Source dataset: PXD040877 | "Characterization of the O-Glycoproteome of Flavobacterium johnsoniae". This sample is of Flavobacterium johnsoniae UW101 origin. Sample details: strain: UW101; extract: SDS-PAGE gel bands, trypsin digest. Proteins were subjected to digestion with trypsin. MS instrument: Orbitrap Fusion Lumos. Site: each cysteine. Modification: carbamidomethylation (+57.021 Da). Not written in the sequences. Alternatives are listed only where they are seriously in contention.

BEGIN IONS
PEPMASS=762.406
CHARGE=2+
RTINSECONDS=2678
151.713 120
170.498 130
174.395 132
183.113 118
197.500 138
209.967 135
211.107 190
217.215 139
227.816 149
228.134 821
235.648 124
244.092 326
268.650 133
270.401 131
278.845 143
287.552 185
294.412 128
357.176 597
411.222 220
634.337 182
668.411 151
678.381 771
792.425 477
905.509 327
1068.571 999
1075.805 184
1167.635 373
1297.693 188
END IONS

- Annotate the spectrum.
  y6	678.381
y7 +N	792.425
y8 +L	905.509
y9 +Y	1068.571
y10 +V	1167.635
b2 +IN	228.134
b3 +E	357.176
b2-NH3	211.107
internal-NE	244.092

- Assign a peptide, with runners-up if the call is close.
  INEVYLNPSSFIK - 0.99

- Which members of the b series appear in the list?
  b2 and b3.

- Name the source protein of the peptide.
  Alpha-glycosyltransferase-like protein Glycosyltransferase family 4 (Fjoh_0338, A5FN53), residues 348 to 360.

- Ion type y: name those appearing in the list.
  y6, y7, y8, y9 and y10.

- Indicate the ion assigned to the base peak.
  m/z: 1068.571 | Ion: y9 | Description: the last 9 residues (YLNPSSFIK), charge 1+